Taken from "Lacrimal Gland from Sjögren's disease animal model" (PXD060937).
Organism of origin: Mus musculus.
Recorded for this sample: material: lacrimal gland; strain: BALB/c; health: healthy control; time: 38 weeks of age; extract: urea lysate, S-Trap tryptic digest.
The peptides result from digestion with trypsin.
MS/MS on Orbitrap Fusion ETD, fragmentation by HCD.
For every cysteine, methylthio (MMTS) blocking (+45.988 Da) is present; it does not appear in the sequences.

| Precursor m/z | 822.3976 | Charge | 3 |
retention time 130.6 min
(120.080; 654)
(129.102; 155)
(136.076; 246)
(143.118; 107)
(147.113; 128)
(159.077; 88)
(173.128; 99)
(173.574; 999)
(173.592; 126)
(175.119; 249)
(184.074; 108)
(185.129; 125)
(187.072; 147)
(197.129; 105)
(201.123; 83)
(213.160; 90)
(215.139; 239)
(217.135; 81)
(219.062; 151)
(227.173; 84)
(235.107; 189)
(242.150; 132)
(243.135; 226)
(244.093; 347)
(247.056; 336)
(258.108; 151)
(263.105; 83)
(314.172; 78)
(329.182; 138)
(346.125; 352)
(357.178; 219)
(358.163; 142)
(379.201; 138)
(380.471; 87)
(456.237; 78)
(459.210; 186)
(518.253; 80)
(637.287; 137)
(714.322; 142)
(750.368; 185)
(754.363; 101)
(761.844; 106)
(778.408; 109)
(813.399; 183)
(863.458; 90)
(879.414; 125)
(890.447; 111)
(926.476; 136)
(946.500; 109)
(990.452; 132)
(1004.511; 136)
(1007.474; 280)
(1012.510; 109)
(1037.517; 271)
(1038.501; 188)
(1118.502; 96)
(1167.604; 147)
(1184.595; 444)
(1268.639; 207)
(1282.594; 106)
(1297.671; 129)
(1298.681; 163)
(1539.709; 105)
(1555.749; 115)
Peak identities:
y(1)	147.11
y(3)	379.20
y(5)	637.29
y(6)	750.37
y(7)	879.41
y(8)	1007.47
y(10)	1282.59
y(12)	1539.71
b(2)	187.07
b(3)	244.09
b(4)	357.18
b(7)	714.32
b(8)	813.40
b(9)	926.48
y(1)-H2O	129.10
y(8)-NH3	990.45
y(9)-NH3	1118.50
y(12)-NH3²⁺	761.84
b(10)-NH3	1037.52
a(2)	159.08
a(4)	329.18
internal-AGL	242.15
internal-LDE	358.16
Imm-F	120.08
Candidate sequences:
1) DAGLLDEVIQEFQQELEETMK	high, 99%
PTMs: none; Mass error: +1.2 ppm; Explained intensity: 38%; Bonds covered: 13 of 20; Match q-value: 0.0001; Precursor neutral mass: 2464.171 Da; Order taken from the database: D1-A2, L5-E7, Q10-E11, F12-Q13, T19-M20